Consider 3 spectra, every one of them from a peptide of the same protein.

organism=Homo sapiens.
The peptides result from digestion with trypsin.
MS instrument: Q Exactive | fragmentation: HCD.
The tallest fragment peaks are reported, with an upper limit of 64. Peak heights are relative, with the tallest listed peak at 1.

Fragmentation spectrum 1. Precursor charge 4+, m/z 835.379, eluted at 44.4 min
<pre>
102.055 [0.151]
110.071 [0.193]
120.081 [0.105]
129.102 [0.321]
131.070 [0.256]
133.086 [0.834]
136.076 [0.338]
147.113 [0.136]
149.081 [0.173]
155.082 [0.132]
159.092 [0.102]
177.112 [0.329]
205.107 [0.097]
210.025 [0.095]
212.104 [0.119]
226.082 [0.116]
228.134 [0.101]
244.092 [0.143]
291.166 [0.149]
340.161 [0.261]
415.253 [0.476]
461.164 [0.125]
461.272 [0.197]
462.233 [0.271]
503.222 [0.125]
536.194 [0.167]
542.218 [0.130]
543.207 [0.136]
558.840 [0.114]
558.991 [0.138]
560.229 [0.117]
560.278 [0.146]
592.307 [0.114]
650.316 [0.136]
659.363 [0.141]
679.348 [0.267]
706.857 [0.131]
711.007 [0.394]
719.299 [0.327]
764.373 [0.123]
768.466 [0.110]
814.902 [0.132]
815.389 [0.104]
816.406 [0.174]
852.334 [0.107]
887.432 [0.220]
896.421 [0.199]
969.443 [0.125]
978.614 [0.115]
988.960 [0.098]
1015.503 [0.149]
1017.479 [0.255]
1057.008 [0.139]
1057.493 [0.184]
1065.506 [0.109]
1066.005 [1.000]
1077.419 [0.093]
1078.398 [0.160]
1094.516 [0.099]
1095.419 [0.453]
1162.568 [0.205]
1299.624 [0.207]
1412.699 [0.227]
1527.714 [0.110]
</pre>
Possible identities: {"SGNSDVYENEIPGGQYTN[Deamidated]LHFQAHSMGLGSK": 0.98}
Marked peaks:
1066.005 → y20++
1095.419 → b10+
711.007 → y20+++
136.076 → imm. Y
129.102 → y1-H2O+
679.348 → y7+
340.161 → int. PGGQ
1017.479 → y19++
1412.699 → y13+
887.432 → y9+
1299.624 → y12+
1162.568 → y11+
896.421 → y16++
461.272 → y5+
110.071 → imm. H
1057.493 → y20-NH3++
816.406 → y8+
536.194 → int. YENE
1078.398 → b10-NH3+
102.055 → imm. E
1015.503 → y10+
291.166 → y3+
244.092 → int. EN
1057.008 → y20-H2O++
650.316 → y12++
147.113 → y1+
543.207 → b6-NH3+
814.902 → y15++
155.082 → int. PG
706.857 → y13++
542.218 → b6-H2O+
503.222 → int. PGGQY
461.164 → b5+
764.373 → y14++
212.104 → int. PGG
560.229 → b6+
226.082 → int. EN-H2O
592.307 → y6+
1527.714 → y14+
1065.506 → y29+++
852.334 → b8+
120.081 → imm. F
228.134 → int. GLG
988.960 → y18++
1077.419 → b10-H2O+

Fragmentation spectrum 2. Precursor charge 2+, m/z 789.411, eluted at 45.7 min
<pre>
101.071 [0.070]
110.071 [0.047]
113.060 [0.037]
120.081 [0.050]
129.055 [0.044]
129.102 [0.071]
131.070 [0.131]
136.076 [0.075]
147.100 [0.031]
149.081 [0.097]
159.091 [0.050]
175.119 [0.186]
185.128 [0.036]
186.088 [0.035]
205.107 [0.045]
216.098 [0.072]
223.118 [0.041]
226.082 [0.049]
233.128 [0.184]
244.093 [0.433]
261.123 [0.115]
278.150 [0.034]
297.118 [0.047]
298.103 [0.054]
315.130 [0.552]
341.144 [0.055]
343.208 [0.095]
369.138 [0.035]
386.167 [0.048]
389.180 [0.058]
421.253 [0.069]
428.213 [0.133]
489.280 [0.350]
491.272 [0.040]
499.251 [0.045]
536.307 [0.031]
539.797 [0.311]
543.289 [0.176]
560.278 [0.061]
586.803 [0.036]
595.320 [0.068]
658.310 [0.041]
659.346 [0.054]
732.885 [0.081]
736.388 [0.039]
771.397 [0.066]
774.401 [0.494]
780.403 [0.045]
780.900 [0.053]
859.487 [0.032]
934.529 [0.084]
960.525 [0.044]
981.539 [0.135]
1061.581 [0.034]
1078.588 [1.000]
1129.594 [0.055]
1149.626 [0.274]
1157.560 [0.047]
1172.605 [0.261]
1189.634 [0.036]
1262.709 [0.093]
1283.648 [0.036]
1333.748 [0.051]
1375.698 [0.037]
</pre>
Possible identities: {"[Delta:H(2)C(2)]-SFQPDTGRIEVFR": 0.85, "none of these": 0.15}
Marked peaks:
489.280 → y8++
1172.605 → y10-NH3+
175.119 → y1+
233.128 → a2+
261.123 → b2+
732.885 → y12++
101.071 → imm. Q
421.253 → y3+
595.320 → y10++
389.180 → b3+
341.144 → int. QPD
659.346 → y11++
780.900 → prec-NH3++
120.081 → imm. F
1157.560 → b10+
780.403 → prec-H2O++
960.525 → y8-NH3+
586.803 → y10-NH3++
1189.634 → y10+
859.487 → y7-NH3+

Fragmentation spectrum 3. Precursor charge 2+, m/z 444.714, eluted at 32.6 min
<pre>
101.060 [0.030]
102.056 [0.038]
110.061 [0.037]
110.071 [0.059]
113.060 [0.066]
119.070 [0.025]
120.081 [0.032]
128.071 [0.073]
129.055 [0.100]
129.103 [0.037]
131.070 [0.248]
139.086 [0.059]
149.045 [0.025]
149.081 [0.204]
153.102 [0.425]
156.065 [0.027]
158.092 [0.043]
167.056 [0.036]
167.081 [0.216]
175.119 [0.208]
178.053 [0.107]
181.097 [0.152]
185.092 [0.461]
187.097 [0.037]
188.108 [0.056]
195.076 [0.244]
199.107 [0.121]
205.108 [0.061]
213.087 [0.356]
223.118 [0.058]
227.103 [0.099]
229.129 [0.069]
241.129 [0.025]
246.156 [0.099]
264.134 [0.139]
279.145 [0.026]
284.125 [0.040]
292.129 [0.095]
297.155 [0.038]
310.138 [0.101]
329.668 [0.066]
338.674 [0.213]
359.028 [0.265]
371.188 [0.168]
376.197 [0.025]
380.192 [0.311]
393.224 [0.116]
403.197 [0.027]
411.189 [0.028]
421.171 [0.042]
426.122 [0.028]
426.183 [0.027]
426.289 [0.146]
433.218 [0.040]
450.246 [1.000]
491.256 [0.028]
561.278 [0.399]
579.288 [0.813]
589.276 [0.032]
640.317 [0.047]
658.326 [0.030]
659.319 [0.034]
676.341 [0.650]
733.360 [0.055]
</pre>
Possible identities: {"[Delta:H(2)C(2)]-EGPEGFAR": 0.85, "none of these": 0.15}
Marked peaks:
450.246 → y4+
579.288 → y5+
676.341 → y6+
185.092 → a2+
561.278 → y5-H2O+
213.087 → b2+
195.076 → b2-H2O+
338.674 → y6++
175.119 → y1+
199.107 → int. PE-CO
393.224 → y3+
310.138 → b3+
246.156 → y2+
227.103 → int. PE
292.129 → b3-H2O+
128.071 → a1+
229.129 → y2-NH3+
329.668 → y6-H2O++
733.360 → y7+
158.092 → y1-NH3+
421.171 → b4-H2O+
284.125 → int. GPE
433.218 → y4-NH3+
102.056 → imm. E
659.319 → y6-NH3+
120.081 → imm. F
658.326 → y6-H2O+
156.065 → b1+
376.197 → y3-NH3+

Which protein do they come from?
Pyruvate carboxylase, mitochondrial (PC, P11498).

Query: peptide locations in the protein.
SFQPDTGRIEVFR (386-398), EGPEGFAR (548-555), SGNSDVYENEIPGGQYTNLHFQAHSMGLGSK (856-886).

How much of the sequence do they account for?
That is 52 of 1178 residues, so 4%.